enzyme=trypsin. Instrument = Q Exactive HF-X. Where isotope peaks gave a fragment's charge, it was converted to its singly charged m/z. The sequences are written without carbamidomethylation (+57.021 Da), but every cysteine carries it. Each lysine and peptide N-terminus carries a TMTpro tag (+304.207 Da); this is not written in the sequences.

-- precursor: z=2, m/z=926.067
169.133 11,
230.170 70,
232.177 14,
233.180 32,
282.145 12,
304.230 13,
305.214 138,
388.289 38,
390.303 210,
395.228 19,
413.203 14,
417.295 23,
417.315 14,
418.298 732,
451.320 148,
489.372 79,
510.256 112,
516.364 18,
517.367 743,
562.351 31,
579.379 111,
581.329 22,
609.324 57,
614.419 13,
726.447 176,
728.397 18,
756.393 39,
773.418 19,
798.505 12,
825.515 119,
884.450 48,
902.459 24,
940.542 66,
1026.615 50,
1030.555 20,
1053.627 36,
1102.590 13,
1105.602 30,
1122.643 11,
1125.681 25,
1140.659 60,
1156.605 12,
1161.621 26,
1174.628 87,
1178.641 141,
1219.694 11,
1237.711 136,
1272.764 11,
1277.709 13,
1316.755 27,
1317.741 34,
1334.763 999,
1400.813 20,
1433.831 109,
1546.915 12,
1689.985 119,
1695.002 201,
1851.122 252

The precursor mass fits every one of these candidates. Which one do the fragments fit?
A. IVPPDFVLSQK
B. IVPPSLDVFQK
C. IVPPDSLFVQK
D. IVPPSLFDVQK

B. Count the b and y ions that match: 11 for A, 17 for B, 13 for C and 14 for D.

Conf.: near certain, 99%
Matched peaks:
282.145 internal PPS
305.214 intact tag
390.303 a1
395.228 internal PPSL
413.203 internal PSLD
418.298 b1
451.320 y1
489.372 a2
510.256 internal PPSLD
517.367 b2
562.351 y2-17
579.379 y2
609.324 internal PPSLDV
614.419 b3
726.447 y3
798.505 b5
825.515 y4
940.542 y5
1026.615 b7
1053.627 y6
1122.643 y7-18
1125.681 b8
1140.659 y7
1219.694 y8-18
1237.711 y8
1316.755 y9-18
1317.741 y9-17
1334.763 y9
1400.813 b10
1433.831 y10
1851.122 parent